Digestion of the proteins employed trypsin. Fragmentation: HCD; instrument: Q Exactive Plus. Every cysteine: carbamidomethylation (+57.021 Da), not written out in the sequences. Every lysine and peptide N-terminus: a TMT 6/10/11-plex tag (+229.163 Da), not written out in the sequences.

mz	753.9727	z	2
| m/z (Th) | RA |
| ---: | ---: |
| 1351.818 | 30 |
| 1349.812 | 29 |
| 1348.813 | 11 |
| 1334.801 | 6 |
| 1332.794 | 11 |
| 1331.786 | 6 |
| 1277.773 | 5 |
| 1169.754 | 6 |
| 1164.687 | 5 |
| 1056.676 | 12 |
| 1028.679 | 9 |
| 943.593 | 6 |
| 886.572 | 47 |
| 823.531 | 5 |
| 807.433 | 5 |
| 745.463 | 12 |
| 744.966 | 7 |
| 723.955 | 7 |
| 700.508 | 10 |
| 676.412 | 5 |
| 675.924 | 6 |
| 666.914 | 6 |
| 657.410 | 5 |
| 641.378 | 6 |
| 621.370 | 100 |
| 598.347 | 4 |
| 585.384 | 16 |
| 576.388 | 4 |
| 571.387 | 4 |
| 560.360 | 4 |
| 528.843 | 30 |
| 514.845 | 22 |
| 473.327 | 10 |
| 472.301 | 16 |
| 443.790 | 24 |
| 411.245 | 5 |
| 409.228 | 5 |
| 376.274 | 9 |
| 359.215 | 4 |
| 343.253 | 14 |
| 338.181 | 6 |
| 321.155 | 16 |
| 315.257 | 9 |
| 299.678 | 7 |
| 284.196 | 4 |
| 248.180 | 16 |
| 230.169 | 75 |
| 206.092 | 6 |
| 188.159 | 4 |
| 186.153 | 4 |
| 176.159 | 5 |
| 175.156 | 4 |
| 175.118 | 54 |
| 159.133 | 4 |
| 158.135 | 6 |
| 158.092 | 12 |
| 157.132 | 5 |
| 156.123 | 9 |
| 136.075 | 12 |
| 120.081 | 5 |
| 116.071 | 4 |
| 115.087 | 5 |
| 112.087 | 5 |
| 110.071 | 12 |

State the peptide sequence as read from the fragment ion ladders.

The neutral mass is 1505.931 Da for the 2+ precursor at m/z 753.9727.

The y-ion series, read from the C-terminus, with a start of 19.018 (water plus a proton):
y1 175.118: +156.100 = R
y2 338.181: +163.063 = Y
y ion 621.370: +283.189 = an unread stretch
y ion 807.433: +186.063 = a gap, perhaps W, or A + D, or E + G
y ion 1164.687: +357.254 = K(+229.16)
Step from the last y ion to MH+: 342.25 = L/I with the terminal +229.16

b-ion series, N-terminus onward, starting at 1.007 (a proton):
b1 343.253: +342.246 = L/I with the terminal +229.16
b2 700.508: +357.255 = K(+229.16)
b ion 886.572: +186.064 = a gap, perhaps W, or A + D, or E + G
b ion 943.593: +57.021 = G
b ion 1056.676: +113.083 = L/I
b ion 1169.754: +113.078 = L/I
Last b ion to MH+ minus water: 319.17 = a gap, perhaps R + Y

These steps get as far as LK{186.064}GLLYR, leaving the gaps open. Read L as L or I.

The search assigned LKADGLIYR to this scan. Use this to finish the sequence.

- AD: calculated 186.064, observed 186.064
Total: 1505.934 Da calculated, 1505.931 Da from the precursor.

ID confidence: confident
Assigned peaks: 112.087 (imm(R-NH3)); 136.075 (imm(Y)); 158.092 (y1-NH3); 175.118 (y1); 230.169 (intact tag); 284.196 (int. GLI); 315.257 (a1); 321.155 (y2-NH3); 338.181 (y2); 343.253 (b1); 443.790 (b4²⁺); 472.301 (b5²⁺); 528.843 (b6²⁺); 585.384 (b7²⁺); 621.370 (y5); 666.914 (b8²⁺); 700.508 (b2); 744.966 (parent-H2O²⁺); 745.463 (parent-NH3²⁺); 807.433 (y7); 886.572 (b4); 943.593 (b5); 1028.679 (a6); 1056.676 (b6); 1164.687 (y8); 1169.754 (b7)